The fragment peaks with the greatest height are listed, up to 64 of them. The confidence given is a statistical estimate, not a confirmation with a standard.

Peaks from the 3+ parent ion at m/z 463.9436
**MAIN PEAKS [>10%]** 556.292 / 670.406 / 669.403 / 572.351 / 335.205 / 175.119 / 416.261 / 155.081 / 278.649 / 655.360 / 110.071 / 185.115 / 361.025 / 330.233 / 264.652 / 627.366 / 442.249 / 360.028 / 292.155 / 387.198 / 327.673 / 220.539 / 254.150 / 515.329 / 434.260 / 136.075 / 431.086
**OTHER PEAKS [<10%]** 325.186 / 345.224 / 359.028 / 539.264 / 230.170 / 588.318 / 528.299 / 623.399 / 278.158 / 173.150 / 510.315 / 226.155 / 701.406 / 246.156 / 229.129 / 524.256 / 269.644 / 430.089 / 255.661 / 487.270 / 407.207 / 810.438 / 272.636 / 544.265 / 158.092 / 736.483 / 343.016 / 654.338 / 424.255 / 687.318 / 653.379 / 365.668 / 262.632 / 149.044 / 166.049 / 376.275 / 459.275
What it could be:
#1 (tmt)-ESHAILHVVR	0.90
Modifications: a TMT 6/10/11-plex tag on the N-terminus | Molecular formula: C59[13C]4H105N18[15N]O16 | Mass error: -0.1 ppm | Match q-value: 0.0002 | Protein: Ribosome-binding ATPase YchF (ychF, A0A6P1ZN81) | Species: Oceanidesulfovibrio marinus | Observed mass: 1388.809 Da | Residues the ladder does not order: E1-H3, H7-V9
Explained peaks:
110.071 Imm-H
158.092 y1-NH3
175.119 y1
230.170 cleaved tag
255.661 y4++
292.155 b3++
327.673 b4++
510.315 y4
623.399 y5
654.338 b4
736.483 y6

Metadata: The sample analysed here came from Oceanidesulfovibrio marinus. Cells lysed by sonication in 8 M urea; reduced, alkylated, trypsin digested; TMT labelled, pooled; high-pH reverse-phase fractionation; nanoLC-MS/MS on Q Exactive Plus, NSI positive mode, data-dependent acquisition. Experimental condition: run type: fraction series; strain: CS1; material: cells. The protein sample was treated with trypsin for digestion. Fragmentation by HCD; spectra measured on Q Exactive Plus.